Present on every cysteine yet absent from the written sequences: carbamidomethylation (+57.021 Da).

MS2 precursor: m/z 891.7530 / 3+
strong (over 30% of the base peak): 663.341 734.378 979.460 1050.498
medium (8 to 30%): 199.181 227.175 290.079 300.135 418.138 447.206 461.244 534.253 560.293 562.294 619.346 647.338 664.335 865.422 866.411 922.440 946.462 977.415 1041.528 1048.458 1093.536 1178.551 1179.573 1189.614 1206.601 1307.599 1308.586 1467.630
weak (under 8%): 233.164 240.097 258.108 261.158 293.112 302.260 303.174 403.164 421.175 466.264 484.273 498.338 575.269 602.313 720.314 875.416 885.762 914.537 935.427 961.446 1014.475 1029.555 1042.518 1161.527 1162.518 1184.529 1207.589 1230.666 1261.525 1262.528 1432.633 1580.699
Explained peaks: y(2) +QR at 303.174, y(4) +GT at 461.244, y(5) +T at 562.294, y(6) +T at 663.341, y(7) +A at 734.378, y(8) +M at 865.422, y(9) +G at 922.440, y(10) +G at 979.460, y(11) +A at 1050.498, y(12) +Q at 1178.551, y(13) +E at 1307.599, y(14) +C at 1467.630, y(15) +I at 1580.699, b(2) +LL at 227.175, b(6) at 647.338, b(9) +PMA at 946.462, b(10) +F at 1093.536, y(10)-H2O at 961.446, y(12)-NH3 at 1161.527, a(2) at 199.181, a(6) at 619.346, internal-FI-CO at 233.164, internal-EQ-H2O at 240.097, internal-EQ at 258.108, internal-FI at 261.158, internal-CE at 290.079, internal-YE at 293.112, internal-APM at 300.135, internal-ICE at 403.164, internal-CEQ at 418.138, internal-PMAF at 447.206, internal-PMAFIC at 720.314
Match: LLYEGAPMAFICEQAGGMATTGTQR [99%]
Theoretical neutral mass: 2672.2397 Da; Precursor error: -0.9 ppm; Intensity explained: 71%; Protein: fructose-bisphosphatase (FBP, D8LLS2); Position in protein: 346-370; Organism: Ectocarpus siliculosus; Observed mass: 2672.237 Da; Residues whose order the peaks leave open: Y3-A6, P7-A9, G22-T23, Q24-R25

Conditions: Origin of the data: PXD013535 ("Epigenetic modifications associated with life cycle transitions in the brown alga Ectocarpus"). Species sampled: Ectocarpus siliculosus. Sample details: strain: Ec32; material: histones from isolated nuclei; extract: acid-extracted histones, SDS-PAGE gel band, protease digest. The digest was prepared with trypsin. These are HCD spectra acquired on Q Exactive HF-X.